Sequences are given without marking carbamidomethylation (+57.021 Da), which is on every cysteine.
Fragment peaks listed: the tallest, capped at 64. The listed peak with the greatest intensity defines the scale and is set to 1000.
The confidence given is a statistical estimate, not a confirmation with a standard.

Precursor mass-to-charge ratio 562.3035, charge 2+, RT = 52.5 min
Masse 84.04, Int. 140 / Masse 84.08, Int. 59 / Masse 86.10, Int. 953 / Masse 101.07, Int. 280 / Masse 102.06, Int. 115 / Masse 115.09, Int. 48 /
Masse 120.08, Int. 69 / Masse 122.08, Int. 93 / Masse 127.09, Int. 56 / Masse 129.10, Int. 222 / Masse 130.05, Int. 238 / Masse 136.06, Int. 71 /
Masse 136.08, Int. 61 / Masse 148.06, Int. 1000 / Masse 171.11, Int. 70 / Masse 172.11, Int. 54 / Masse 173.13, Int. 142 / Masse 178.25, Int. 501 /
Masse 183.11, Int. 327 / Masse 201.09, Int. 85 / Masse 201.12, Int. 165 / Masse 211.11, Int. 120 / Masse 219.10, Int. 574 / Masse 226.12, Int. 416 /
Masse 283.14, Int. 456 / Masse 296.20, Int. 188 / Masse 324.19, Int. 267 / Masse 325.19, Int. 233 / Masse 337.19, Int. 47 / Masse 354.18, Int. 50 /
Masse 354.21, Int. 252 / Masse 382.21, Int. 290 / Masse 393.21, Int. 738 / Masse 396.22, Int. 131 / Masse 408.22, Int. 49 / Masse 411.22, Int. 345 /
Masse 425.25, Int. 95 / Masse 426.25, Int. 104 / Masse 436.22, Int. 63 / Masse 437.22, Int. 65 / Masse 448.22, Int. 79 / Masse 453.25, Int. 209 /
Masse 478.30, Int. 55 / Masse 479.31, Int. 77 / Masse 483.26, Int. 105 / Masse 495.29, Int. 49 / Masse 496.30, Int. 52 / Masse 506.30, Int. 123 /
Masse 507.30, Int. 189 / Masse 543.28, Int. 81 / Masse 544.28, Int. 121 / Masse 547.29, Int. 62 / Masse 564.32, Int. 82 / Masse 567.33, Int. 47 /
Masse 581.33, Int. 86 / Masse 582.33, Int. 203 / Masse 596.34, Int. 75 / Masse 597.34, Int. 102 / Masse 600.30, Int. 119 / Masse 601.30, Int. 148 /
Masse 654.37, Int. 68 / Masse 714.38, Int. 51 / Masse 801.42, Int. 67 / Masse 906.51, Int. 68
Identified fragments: a1 (84.04), L/I immonium (86.10), Q immonium (101.07), E immonium (102.06), y1-18 (130.05), y1 (148.06), internal-LG (171.11), internal-IS-28 (173.13), a2 (183.11), y2-18 (201.09), internal-IS (201.12), b2 (211.11), y2 (219.10), internal-PQ (226.12), internal-GPQ (283.14), a3 (296.20), b3 (324.19), internal-PQV (325.19), internal-GPQV (382.21), b4-18 (393.21), internal-LGPQ (396.22), b4 (411.22), b5-18 (506.30), y5 (543.28), b6 (581.33), y6 (600.30)
Peptide: (-17.03)-QVISLGPQVAE
Assignment confidence: 0.99
Mods: cyclisation to pyroglutamate on the N-terminus
Elemental formula: C50H82N12O17
Calculated mass: 1122.5921 Da
Precursor mass error: +0.3 ppm
Share of listed intensity explained: 67%
Bonds covered: 7 of 10
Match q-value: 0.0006
From protein: Small ribosomal subunit protein uS11 (RPS14, P62263)
Protein positions: 13-23
Measured neutral mass: 1122.592 Da

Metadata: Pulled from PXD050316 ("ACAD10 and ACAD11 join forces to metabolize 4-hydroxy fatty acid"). The sample analysed here came from Homo sapiens. Digestion of the proteins employed Glu-C. The peptide ions were fragmented by HCD; the mass spectrometer was Orbitrap Fusion Lumos.